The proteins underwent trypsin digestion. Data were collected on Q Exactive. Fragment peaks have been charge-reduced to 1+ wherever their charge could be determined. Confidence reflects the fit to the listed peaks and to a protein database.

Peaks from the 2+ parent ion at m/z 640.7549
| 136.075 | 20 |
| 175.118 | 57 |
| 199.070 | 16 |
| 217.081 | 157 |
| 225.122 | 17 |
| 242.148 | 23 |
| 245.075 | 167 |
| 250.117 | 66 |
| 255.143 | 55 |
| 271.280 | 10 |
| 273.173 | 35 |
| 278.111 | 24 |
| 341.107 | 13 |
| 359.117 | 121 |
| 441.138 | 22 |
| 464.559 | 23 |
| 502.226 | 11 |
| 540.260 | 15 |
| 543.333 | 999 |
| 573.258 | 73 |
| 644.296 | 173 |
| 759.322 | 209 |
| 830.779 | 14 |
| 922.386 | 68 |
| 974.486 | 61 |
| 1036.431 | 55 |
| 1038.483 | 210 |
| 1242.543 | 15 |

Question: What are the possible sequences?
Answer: DENYDAADDPR
Match probability: 0.99
Also possible: -

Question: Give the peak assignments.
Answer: imm(Y) at 136.075; y1 at 175.118; a2 at 217.081; b2 at 245.075; int. NY-CO at 250.117; y2-NH3 at 255.143; int. NY at 278.111; b3-H2O at 341.107; b3 at 359.117; y4 at 502.226; y5 at 573.258; y6 at 644.296; y7 at 759.322; y8 at 922.386; y9 at 1036.431

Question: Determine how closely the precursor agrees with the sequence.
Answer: Error in ppm: 0.0 (calculated m/z 640.7549).

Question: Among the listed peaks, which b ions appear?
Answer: b2 and b3.

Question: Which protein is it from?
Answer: Cell division cycle 5-like protein (CDC5, P92948), residues 110 to 120; it is shared, with other genes numbering 1.